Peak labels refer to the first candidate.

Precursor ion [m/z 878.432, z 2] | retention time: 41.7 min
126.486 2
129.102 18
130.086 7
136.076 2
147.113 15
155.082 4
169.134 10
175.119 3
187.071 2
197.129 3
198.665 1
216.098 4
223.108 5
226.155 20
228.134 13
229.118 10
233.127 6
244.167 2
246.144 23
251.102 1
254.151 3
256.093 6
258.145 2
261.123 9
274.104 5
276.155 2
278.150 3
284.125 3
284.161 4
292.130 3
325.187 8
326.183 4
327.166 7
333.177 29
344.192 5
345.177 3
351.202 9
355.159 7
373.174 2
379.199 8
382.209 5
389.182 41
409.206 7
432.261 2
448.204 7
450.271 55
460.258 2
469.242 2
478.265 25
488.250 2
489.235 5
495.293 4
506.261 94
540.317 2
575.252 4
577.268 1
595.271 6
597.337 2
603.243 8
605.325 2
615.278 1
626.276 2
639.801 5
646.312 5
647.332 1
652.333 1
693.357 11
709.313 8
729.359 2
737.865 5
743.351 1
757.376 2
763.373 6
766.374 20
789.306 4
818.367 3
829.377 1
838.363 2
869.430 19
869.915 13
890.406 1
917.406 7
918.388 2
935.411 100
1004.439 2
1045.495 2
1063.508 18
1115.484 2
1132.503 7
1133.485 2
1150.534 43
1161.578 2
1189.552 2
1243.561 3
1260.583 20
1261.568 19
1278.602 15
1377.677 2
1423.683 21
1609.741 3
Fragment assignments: y1-H2O (129.102), y1-NH3 (130.086), y1 (147.113), internal GP (155.082), internal GE (187.071), a2 (197.129), internal QS (216.098), internal KP (226.155), internal VQ (228.134), a3 (254.151), y2-H2O (258.145), y2 (276.155), internal PVQ (325.187), internal QSK-H2O (326.183), y3 (333.177), internal QSK (344.192), a4 (351.202), b4 (379.199), internal GPVQ (382.209), y4 (448.204), a5 (450.271), b5-H2O (460.258), internal KPEN (469.242), b5 (478.265), internal PVQSK (540.317), y5-H2O (577.268), y5 (595.271), internal PENFD (603.243), y11++ (639.801), b12-NH3++ (646.312), b7 (693.357), y6 (709.313), y13++ (737.865), y14-H2O++ (757.376), y14++ (766.374), y7 (838.363), parent-H2O++ (869.430), parent-NH3++ (869.915), y8-H2O (917.406), y8-NH3 (918.388), y8 (935.411), y9-H2O (1045.495), y9 (1063.508), y10 (1150.534), b11 (1161.578), y11-H2O (1260.583), y11-NH3 (1261.568), y11 (1278.602), y12 (1377.677), b13 (1423.683), b15 (1609.741)
Putative peptide: [Glu->pyro-Glu]-EIGPVQSKPENFDGEK
Match probability: 0.75
Neutral mass: 1754.849 Da

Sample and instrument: Sample: Sordaria macrospora. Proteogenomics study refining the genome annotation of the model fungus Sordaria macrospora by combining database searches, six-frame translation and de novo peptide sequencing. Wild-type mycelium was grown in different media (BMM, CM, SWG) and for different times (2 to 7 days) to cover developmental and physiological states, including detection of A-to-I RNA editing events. Recorded for this sample: strain: R19027 (wild type); genotype: wild type; genome: PRJNA391581; material: mycelium; time: 7 days; medium: BMM liquid medium; method: trypsin digestion, pH 8. The sample was digested using trypsin.